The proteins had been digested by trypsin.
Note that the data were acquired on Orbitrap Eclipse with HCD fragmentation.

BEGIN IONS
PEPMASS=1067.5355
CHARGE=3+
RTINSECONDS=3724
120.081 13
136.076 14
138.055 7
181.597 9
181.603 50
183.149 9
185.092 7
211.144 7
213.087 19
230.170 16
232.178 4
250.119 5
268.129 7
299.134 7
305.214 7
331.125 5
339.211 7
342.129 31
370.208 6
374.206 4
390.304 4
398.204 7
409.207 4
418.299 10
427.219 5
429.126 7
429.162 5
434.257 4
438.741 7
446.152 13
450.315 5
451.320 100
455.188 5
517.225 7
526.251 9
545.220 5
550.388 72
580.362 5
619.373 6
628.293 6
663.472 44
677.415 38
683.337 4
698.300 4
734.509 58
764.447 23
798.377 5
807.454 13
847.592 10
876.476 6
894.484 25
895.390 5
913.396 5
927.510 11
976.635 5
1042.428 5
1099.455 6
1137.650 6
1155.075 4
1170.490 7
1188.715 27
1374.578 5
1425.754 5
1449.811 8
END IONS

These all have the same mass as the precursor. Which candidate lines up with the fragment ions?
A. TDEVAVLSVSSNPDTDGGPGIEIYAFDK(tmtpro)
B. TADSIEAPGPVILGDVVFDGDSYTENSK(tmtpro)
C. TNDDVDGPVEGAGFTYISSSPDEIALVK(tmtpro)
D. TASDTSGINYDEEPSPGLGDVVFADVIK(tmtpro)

C
Matched b and y ions: 1 for A, 1 for B, 16 for C and 2 for D.

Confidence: secure, 99%
Annotated peaks: F immonium = 120.081, Y immonium = 136.076, int SP = 185.092, int PD = 213.087, tag ion = 305.214, b_3 = 331.125, int PDE = 342.129, b_4-NH3 = 429.126, int SPDE = 429.162, b_4 = 446.152, y_1 = 451.320, a_5 = 517.225, int PDEIA = 526.251, b_5 = 545.220, y_2 = 550.388, y_3 = 663.472, y_4 = 734.509, y_5 = 847.592, b_9 = 913.396, y_6 = 976.635, b_10 = 1042.428, b_11 = 1099.455, b_12 = 1170.490, y_8 = 1188.715, b_14 = 1374.578, y_11 = 1449.811